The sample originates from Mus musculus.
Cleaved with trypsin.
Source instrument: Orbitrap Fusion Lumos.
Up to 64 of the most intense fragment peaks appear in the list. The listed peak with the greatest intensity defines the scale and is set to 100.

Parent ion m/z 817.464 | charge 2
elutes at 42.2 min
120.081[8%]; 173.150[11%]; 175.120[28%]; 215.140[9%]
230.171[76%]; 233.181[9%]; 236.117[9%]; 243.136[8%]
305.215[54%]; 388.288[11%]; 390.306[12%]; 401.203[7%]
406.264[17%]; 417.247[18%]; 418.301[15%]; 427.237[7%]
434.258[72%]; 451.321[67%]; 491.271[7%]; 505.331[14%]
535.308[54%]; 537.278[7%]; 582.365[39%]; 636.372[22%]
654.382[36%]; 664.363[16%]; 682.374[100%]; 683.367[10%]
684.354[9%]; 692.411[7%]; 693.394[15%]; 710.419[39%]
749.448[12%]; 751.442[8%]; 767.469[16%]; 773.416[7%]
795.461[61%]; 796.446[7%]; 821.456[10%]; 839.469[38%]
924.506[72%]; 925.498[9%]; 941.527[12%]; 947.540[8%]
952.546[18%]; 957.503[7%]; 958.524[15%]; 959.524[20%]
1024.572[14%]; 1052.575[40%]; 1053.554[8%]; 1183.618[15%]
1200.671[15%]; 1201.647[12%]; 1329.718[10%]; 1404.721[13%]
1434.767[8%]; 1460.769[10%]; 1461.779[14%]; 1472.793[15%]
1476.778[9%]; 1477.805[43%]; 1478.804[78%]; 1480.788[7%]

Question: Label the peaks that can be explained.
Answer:
120.081: imm. F
215.140: internal IE-CO
243.136: internal IE
305.215: cleaved tag
406.264: a1
434.258: b1
451.321: y1
535.308: b2
582.365: y2
654.382: a3
664.363: b3-H2O
682.374: b3
692.411: y3-H2O
693.394: y3-NH3
710.419: y3
767.469: a4
795.461: b4
821.456: y4-H2O
839.469: y4
924.506: b5
952.546: y5
1024.572: a6
1052.575: b6
1183.618: b7
1200.671: y7

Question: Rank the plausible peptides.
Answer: [+304.2071]-ETFIEQMK[+304.2071]
Estimated probability: 99%
Alternatives: nothing close

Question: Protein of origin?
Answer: Serine/threonine-protein kinase WNK2 (Wnk2, Q3UH66), residues 1192 to 1199.

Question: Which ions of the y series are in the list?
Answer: y1, y2, y3, y4, y5 and y7.